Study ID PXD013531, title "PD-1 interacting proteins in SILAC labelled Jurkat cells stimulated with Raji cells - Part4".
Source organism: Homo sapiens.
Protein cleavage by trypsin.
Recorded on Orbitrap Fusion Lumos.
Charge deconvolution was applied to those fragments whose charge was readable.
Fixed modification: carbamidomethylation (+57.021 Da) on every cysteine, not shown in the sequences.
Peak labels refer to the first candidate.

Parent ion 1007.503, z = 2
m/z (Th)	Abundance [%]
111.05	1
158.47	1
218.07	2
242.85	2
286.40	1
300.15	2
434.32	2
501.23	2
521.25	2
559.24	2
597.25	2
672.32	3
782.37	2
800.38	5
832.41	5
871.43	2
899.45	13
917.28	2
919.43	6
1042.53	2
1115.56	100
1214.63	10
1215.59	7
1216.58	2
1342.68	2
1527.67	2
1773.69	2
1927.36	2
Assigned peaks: 832.41 -> y8 | 919.43 -> y9 | 1115.56 -> y11 | 1214.63 -> y12 | 1342.68 -> y13 | 300.15 -> b3 | 559.24 -> b6 | 672.32 -> b7 | 800.38 -> b8 | 899.45 -> b9 | 782.37 -> b8-H2O
Peptide: DALGDSLQVPVSPSSTTSSR[Label:13C(6)15N(4)]
Match confidence: 90%
Modified residues: a heavy SILAC label on R20
Share of listed intensity explained: 80%
Bonds covered: 7 of 19
Protein match: PALM2-AKAP2 fusion protein (PALM2AKAP2, Q9Y2D5)
Residues whose order the peaks leave open: D1-L3, G4-S6, P10-V11, P13-R20